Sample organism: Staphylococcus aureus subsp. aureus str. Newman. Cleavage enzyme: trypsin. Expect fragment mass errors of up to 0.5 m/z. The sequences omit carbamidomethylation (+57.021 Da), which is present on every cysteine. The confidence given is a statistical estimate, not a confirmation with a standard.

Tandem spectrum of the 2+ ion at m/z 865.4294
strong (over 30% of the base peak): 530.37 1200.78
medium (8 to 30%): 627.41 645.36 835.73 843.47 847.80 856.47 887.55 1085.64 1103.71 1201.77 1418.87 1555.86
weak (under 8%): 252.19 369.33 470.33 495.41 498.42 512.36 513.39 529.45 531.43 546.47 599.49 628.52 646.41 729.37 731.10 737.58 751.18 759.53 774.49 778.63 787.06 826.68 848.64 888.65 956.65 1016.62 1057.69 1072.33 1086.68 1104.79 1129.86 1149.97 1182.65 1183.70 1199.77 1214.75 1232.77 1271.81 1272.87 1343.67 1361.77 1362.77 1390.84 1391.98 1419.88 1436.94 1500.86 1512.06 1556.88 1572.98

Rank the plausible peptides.
IVREESELEDAFHR [99%]

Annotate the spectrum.
b3+ = 369.33 | a4+ = 470.33 | b4+ = 498.42 | y4-H2O+ = 512.36 | y4-NH3+ = 513.39 | y4+ = 530.37 | y4+ isotope = 531.43 | a5+ = 599.49 | b5+ = 627.41 | y5+ = 645.36 | y5+ isotope = 646.41 | y12++ = 759.53 | y6+ = 774.49 | b7-NH3+ = 826.68 | b7+ = 843.47 | precursor-H2O++ = 856.47 | y7+ = 887.55 | y7+ isotope = 888.65 | b8+ = 956.65 | y8+ = 1016.62 | a9+ = 1057.69 | b9+ = 1085.64 | y9+ = 1103.71 | y9+ isotope = 1104.79 | b10-H2O+ = 1182.65 | b10-NH3+ = 1183.70 | b10+ = 1200.78 | b10+ isotope = 1201.77 | y10-H2O+ = 1214.75 | y10+ = 1232.77 | b11+ = 1271.81 | b11+ isotope = 1272.87 | y11-H2O+ = 1343.67 | y11+ = 1361.77 | y11+ isotope = 1362.77 | a12+ = 1390.84 | b12+ = 1418.87 | b12+ isotope = 1419.88 | b13+ = 1555.86 | b13+ isotope = 1556.88